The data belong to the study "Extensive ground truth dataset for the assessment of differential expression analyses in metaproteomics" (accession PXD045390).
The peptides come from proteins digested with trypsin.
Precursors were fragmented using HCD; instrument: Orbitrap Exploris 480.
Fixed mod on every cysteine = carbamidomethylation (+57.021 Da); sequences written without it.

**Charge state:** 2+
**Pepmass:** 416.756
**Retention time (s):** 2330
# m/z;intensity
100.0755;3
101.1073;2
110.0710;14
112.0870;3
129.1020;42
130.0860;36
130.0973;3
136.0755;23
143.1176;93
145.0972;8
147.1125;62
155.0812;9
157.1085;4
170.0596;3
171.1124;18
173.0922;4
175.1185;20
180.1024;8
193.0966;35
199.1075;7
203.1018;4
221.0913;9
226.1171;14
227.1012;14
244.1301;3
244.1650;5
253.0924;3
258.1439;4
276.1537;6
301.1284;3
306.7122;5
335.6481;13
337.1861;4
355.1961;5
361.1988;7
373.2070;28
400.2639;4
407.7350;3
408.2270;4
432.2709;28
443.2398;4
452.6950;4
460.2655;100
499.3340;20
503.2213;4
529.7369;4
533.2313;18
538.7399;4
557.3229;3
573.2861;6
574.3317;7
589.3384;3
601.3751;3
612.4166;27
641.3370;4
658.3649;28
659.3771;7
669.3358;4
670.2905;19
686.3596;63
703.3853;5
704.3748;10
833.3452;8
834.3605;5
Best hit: GYLVRPK [99%]
Calculated mass: 831.4967 Da | Explained intensity: 30% | Bonds covered: 5 of 6 | Order taken from the database: G1-Y2
Matched peaks: 101.1073 is K immonium, 112.0870 is R-NH3 immonium, 129.1020 is y1-H2O+, 130.0860 is y1-NH3+, 136.0755 is Y immonium, 147.1125 is y1+, 193.0966 is a2+, 221.0913 is b2+, 244.1650 is y2+, 306.7122 is y5++, 400.2639 is y3+, 499.3340 is y4+, 589.3384 is b5+, 612.4166 is y5+